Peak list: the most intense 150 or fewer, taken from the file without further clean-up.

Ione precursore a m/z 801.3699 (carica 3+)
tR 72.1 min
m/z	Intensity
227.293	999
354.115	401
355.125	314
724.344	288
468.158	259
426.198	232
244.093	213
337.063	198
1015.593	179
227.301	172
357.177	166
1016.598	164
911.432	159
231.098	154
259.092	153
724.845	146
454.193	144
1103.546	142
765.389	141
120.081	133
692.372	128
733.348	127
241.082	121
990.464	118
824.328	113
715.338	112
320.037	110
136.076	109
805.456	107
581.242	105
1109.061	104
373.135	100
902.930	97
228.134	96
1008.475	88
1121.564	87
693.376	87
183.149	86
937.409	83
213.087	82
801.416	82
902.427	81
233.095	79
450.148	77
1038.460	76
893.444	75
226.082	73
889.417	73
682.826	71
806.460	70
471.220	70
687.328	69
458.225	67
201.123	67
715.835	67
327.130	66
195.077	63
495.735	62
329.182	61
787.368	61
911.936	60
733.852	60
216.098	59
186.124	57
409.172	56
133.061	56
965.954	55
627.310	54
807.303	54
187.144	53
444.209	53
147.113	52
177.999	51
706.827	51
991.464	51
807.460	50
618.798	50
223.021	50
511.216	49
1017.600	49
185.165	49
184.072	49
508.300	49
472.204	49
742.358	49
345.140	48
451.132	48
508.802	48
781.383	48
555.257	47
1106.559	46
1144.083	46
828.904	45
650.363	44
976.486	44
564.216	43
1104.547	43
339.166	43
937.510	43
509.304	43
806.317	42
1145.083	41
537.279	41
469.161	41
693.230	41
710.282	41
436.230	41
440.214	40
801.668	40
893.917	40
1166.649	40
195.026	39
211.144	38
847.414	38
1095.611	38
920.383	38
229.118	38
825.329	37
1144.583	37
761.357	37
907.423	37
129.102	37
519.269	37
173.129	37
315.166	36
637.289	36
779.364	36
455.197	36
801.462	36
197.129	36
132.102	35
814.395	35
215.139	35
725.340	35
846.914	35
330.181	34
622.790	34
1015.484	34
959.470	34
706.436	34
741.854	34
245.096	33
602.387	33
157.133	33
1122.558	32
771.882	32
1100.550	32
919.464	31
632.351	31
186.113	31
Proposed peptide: EENVGLHQTLDQTLNELNC[+119.0041]I [probable, 90%]
Mods: cysteinylation on C19
Calculated monoisotopic mass: 2401.0890 Da
Mass error: -0.5 ppm
Backbone bonds with an ion: 16 of 19
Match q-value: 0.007
Source protein: Tropomyosin alpha-4 chain (TPM4, P67936)
Protein positions: 229-248
Precursor neutral mass: 2401.088 Da
Order taken from the database: G5-H7
Explained peaks:
mz,ion
132.102,y1
187.144,internal TL-28
197.129,internal TL-18
201.123,internal LD-28
215.139,internal TL
216.098,internal EN-28
226.082,internal EN-18
228.134,internal LN
229.118,internal LD
231.098,a2
241.082,b2-18
244.093,internal EN
245.096,internal EN 13C
259.092,b2
329.182,internal TLN
337.063,internal NC[+119.0041]
345.140,a3
354.115,y2
355.125,b3-18
357.177,internal LDQ
373.135,b3
436.230,internal GLHQ
444.209,a4
450.148,y3-18
451.132,y3-17
454.193,b4-18
455.197,b4-18 13C
458.225,internal QTLD
468.158,y3
469.161,y3 13C
471.220,internal NELN
472.204,b4
495.735,b9-18(2+)
511.216,b5-18
564.216,y4-17
581.242,y4
618.798,b11(2+)
682.826,b12(2+)
710.282,y5
715.338,y18(3+)
724.344,b13-18(2+)
724.845,b13-18(2+) 13C
733.348,b13(2+)
733.852,b13(2+) 13C
761.357,b7-18
779.364,b7
781.383,b14-17(2+)
806.317,y6-18
807.303,y6-17
824.328,y6
825.329,y6 13C
846.914,b15(2+)
847.414,b15(2+) 13C
889.417,b8-18
902.427,b16-18(2+)
902.930,b16-18(2+) 13C
907.423,b8
911.432,b16(2+)
911.936,b16(2+) 13C
920.383,y7-17
937.409,y7
959.470,b17-17(2+)
965.954,y16(2+)
990.464,b9-18
991.464,b9-18 13C
1008.475,b9
1015.484,y17(2+)
1038.460,y8
1103.546,b10-18
1104.547,b10-18 13C
1121.564,b10
1122.558,b10 13C

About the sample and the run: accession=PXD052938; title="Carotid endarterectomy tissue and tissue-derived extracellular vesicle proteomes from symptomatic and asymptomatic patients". Sample origin: Homo sapiens. Carotid endarterectomy specimens from symptomatic and asymptomatic patients were dissected into the maximally diseased plaque zone and adjacent marginal zones. Extracellular vesicles were isolated from each region and profiled by label-free proteomics alongside a subset of intact tissues. The aim is to see how the plaque vesicle proteome differs by symptom status and tissue region. Digest: trypsin. Fragmentation by HCD; spectra measured on Orbitrap Exploris 480.